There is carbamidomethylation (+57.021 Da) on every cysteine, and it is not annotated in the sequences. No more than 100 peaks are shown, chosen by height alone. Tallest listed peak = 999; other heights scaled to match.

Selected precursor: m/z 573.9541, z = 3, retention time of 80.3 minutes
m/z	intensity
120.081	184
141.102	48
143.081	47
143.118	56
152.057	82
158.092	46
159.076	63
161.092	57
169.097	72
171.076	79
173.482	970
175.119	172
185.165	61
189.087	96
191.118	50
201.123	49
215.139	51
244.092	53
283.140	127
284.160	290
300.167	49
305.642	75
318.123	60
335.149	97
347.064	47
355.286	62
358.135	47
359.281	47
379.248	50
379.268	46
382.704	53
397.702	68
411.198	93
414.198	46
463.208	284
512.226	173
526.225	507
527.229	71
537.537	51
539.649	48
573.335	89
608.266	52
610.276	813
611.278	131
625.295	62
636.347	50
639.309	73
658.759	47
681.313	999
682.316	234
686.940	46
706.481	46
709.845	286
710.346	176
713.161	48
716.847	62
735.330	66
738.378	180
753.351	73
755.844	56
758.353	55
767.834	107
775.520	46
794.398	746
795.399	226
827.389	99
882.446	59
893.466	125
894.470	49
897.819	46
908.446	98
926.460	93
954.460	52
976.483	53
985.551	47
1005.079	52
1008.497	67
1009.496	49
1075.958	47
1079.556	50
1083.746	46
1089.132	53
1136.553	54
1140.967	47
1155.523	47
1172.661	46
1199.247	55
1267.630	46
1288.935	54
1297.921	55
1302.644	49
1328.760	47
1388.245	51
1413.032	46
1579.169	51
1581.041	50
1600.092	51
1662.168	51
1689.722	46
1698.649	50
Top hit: STLPANQDVLAFQCR
Confidence in the match: 99%
Modifications: only the fixed ones
Formula: C73H118N22O24S
Monoisotopic mass: 1718.8410 Da
Precursor mass error: -0.3 ppm
Share of listed intensity explained: 61%
Cleavages seen: 11 of 14
Precursor neutral mass: 1718.840 Da
Residues whose order the peaks leave open: S1-T2, P4-N6
Annotation:
681.313,y5
610.276,y4
794.398,y6
526.225,internal-PANQD
284.160,b3-H2O
709.845,y12^2+
463.208,y3
682.316,y5 iso1
795.399,y6 iso1
120.081,Imm-F
710.346,y12^2+ iso1
175.119,y1
611.278,y4 iso1
283.140,internal-PAN
893.466,y7
827.389,b8
908.446,b9-H2O
335.149,y2
189.087,b2
926.460,b9
411.198,internal-PANQ
171.076,b2-H2O
305.642,y4^2+
169.097,internal-PA
527.229,internal-PANQD iso1
397.702,y6^2+
1008.497,y8
625.295,internal-PANQDV
318.123,y2-NH3
161.092,a2
1136.553,y9
244.092,internal-QD
215.139,internal-TL
894.470,y7 iso1
1009.496,y8 iso1
141.102,internal-PA-CO
358.135,internal-NQD
158.092,y1-NH3

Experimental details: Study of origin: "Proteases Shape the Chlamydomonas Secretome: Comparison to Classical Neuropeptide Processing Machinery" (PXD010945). The sample derives from Chlamydomonas reinhardtii. Experimental condition: material: soluble secretome of mating gametes; extract: SDS-PAGE gel slice, tryptic digest. Proteolytic enzyme: trypsin. Mass spectrometer: Orbitrap Fusion. Fragmentation method: HCD.